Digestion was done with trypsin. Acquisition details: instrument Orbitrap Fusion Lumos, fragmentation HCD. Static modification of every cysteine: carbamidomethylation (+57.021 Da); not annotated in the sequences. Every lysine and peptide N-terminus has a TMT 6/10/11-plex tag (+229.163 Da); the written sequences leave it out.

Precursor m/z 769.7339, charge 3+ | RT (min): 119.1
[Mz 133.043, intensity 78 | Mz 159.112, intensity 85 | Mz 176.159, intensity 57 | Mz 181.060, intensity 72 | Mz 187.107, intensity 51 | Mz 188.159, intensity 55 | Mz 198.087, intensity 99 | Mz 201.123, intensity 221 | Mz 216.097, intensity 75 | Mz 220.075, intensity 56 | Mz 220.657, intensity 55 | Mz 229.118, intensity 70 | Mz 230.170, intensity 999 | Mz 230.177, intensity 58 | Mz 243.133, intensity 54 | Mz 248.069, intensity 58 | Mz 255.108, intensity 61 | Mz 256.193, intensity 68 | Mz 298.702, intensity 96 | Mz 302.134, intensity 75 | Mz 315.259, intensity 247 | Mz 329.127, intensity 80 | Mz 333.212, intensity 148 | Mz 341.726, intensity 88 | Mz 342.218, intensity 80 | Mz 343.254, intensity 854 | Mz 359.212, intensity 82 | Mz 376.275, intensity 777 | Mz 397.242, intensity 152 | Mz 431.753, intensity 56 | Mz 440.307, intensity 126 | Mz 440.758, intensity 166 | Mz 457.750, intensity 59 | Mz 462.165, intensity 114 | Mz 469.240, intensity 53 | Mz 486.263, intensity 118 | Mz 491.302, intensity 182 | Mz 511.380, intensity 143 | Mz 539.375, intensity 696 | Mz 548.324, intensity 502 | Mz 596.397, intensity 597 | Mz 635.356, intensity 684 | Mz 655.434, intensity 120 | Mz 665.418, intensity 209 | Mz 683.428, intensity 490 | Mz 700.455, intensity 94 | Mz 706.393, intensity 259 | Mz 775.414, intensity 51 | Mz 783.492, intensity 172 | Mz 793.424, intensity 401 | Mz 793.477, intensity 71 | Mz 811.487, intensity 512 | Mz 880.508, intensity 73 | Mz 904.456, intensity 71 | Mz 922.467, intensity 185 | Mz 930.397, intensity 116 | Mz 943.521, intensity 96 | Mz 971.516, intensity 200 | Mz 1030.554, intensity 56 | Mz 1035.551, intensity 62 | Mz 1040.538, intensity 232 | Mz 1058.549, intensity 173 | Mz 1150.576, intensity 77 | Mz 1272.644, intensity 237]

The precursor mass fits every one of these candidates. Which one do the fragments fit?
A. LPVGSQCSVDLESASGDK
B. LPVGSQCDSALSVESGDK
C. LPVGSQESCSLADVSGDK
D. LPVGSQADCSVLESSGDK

Option A: LPVGSQCSVDLESASGDK. How many b and y ions match? 18 for A, 11 for B, 10 for C and 10 for D.

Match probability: 0.99
Ions assigned:
* 133.043 = imm(C(cam))
* 159.112 = int. SV-CO
* 187.107 = int. SV
* 198.087 = int. SQ-H2O
* 201.123 = int. DL-CO
* 216.097 = int. SQ
* 220.075 = int. CS-CO
* 229.118 = int. DL
* 230.170 = tag ion
* 243.133 = int. LE
* 248.069 = int. CS
* 302.134 = int. SVD
* 315.259 = a1
* 343.254 = b1
* 376.275 = y1
* 440.307 = b2
* 462.165 = int. CSVD
* 469.240 = int. PVGSQ
* 491.302 = y2
* 511.380 = a3
* 539.375 = b3
* 548.324 = y3
* 596.397 = b4
* 635.356 = y4
* 655.434 = a5
* 665.418 = b5-H2O
* 683.428 = b5
* 706.393 = y5
* 775.414 = y6-H2O
* 783.492 = a6
* 793.424 = y6
* 793.477 = b6-H2O
* 811.487 = b6
* 904.456 = y7-H2O
* 922.467 = y7
* 943.521 = a7
* 971.516 = b7
* 1030.554 = a8
* 1035.551 = y8
* 1040.538 = b8-H2O
* 1058.549 = b8
* 1150.576 = y9
* 1272.644 = b10